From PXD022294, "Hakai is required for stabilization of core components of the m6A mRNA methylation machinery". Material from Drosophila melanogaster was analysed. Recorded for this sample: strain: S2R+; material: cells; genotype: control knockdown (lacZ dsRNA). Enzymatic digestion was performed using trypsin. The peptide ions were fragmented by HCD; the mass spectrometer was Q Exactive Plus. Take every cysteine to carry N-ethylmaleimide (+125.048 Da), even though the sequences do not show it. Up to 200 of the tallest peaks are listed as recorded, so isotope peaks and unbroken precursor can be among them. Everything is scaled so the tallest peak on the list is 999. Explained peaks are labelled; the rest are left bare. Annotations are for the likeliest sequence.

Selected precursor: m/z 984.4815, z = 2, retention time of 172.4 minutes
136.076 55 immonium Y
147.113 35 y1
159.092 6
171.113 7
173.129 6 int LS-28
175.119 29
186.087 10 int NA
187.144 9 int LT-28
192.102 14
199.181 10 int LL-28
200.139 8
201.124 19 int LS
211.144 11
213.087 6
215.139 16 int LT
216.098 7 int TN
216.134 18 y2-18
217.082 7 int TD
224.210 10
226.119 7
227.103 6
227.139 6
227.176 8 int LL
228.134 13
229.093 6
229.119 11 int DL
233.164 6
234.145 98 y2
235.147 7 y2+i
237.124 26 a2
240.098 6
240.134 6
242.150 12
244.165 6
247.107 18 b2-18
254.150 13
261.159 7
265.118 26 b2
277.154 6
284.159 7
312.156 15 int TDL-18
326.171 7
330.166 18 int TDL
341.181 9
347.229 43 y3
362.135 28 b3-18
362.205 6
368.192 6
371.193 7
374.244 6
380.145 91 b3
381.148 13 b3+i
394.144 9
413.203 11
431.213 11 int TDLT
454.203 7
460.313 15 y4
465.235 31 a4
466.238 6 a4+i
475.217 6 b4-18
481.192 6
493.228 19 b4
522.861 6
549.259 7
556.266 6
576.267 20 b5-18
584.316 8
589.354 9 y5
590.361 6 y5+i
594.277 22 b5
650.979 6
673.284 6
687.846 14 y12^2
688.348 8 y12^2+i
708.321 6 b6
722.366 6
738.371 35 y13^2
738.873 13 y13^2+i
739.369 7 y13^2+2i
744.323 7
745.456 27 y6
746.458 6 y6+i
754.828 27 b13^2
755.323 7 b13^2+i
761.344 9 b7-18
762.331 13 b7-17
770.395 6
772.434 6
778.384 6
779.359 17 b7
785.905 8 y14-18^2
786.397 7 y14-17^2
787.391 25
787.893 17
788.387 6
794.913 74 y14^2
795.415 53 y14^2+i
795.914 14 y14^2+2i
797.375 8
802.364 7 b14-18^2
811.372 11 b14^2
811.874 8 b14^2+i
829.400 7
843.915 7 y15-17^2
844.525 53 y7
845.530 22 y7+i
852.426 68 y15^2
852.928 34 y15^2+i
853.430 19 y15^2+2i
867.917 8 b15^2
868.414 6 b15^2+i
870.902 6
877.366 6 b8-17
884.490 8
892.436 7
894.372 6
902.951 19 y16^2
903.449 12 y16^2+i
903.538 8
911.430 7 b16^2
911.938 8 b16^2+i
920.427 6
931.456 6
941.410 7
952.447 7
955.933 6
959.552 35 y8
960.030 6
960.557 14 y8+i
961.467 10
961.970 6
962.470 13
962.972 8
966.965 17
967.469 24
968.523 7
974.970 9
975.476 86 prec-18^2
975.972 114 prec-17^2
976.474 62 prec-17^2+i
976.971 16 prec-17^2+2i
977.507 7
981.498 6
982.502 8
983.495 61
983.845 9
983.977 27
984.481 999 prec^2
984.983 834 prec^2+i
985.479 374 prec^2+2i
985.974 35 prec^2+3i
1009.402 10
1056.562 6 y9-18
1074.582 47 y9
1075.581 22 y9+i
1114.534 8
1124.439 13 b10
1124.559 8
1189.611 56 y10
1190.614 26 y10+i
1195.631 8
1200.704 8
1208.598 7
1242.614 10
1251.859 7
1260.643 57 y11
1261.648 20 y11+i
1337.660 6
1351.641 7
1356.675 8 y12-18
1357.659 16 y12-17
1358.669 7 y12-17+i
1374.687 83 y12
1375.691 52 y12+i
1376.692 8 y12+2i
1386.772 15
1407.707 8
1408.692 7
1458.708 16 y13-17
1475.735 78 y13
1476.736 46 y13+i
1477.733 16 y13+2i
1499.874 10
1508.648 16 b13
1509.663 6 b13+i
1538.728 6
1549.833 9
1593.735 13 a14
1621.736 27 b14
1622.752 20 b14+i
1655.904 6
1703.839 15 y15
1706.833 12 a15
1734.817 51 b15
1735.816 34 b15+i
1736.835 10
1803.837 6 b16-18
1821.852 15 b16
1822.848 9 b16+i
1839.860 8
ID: YTDLTNADDDVRELLSK
Match probability: 99%
Mods: none
Elemental formula: C83H134N22O33
Calculated mass: 1966.9484 Da
Mass error: +0.0 ppm
Matched intensity: 85%
Backbone bonds with an ion: 16 of 16
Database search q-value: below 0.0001
Neutral mass: 1966.948 Da
Order taken from the database: none